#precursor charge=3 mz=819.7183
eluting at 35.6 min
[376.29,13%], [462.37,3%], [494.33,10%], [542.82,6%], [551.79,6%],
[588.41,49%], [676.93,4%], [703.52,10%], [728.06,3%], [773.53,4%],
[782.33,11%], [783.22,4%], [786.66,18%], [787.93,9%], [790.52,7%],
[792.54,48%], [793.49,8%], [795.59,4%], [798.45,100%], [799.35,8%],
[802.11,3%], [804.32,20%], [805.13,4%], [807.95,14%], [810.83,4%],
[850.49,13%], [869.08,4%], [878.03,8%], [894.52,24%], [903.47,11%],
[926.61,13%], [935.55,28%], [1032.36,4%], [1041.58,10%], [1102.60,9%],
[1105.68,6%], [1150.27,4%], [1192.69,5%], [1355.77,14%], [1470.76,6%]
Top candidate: [+229.1629]-FTNSNTPNSYN[+0.9840]HM[+15.9949]DPDK[+229.1629] (confident, 99%)
Molecular formula: C99[13C]8H159N25[15N]2O37S
Monoisotopic mass: 2456.1320 Da
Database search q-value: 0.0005
Protein match: Torsin-1A-interacting protein 1 (TOR1AIP1, Q5JTV8)
Residues: 540-556
Species: Homo sapiens
Measured neutral mass: 2456.133 Da
Order taken from the database: F1-T6, P7-N8, P15-D16
Marked peaks: 376.29 y1 | 588.41 y3 | 703.52 y4 | 850.49 y5 | 494.33 y6^2 | 1102.60 y7 | 551.79 y7^2 | 676.93 y9^2 | 782.33 y11^2 | 894.52 b6 | 1105.68 b8 | 1192.69 b9 | 1355.77 b10 | 1470.76 b11 | 804.32 b12^2 | 878.03 b13^2 | 935.55 b14^2 | 773.53 y11-H2O^2 | 795.59 b12-H2O^2 | 869.08 b13-H2O^2 | 926.61 b14-H2O^2

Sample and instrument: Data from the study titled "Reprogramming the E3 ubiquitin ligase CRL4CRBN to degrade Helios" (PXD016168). The sample comes from Homo sapiens. Conditions of this sample: run type: fraction series; strain: Jurkat; material: cells; health: T-cell acute lymphoblastic leukemia cell line; time: 4 hours; tmt channels: vehicle (DMSO) x3, ALV1 1 µM, ALV2 1 µM; fraction: 17. Protease for the digest: trypsin. Instrument and fragmentation method: Orbitrap Fusion Lumos, CID. Expect fragment mass errors of up to 0.5 m/z.